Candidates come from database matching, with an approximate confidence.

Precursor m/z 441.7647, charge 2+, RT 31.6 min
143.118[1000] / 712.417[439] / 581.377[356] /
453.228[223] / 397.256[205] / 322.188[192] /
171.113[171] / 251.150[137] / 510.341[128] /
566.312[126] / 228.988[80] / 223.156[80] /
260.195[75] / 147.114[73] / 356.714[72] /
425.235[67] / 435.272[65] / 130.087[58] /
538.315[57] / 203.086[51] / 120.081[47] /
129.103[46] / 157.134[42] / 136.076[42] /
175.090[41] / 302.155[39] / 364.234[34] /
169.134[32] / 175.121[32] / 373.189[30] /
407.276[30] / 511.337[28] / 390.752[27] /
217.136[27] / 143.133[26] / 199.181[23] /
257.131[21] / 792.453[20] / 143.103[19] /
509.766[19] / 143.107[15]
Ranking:
1. GLMAIHIK (confidence 0.65)
2. GIMALHIK (confidence 0.35)
The sequence fits with Ile and with Leu.
Observed mass: 881.515 Da
Ion assignments for the leading candidate: 143.118 -> a2, 712.417 -> y6, 581.377 -> y5, 453.228 -> MAIH internal, 397.256 -> y3, 322.188 -> AIH internal, 171.113 -> b2, 251.150 -> IH internal, 510.341 -> y4, 223.156 -> IH-CO internal, 260.195 -> y2, 147.114 -> y1, 356.714 -> y6^2, 435.272 -> AIHI internal, 130.087 -> y1-NH3, 203.086 -> MA internal, 129.103 -> y1-H2O, 175.090 -> MA-CO internal, 302.155 -> b3, 364.234 -> IHI internal, 373.189 -> b4

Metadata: Sample details: organism: Metallosphaera javensis and Candidatus Micrarchaeota ARM-1; material: whole cells; treatment: co-culture with symbiont ARM-1. Cleaved with trypsin. Instrument used: Orbitrap Exploris 480. Fragmentation used: HCD.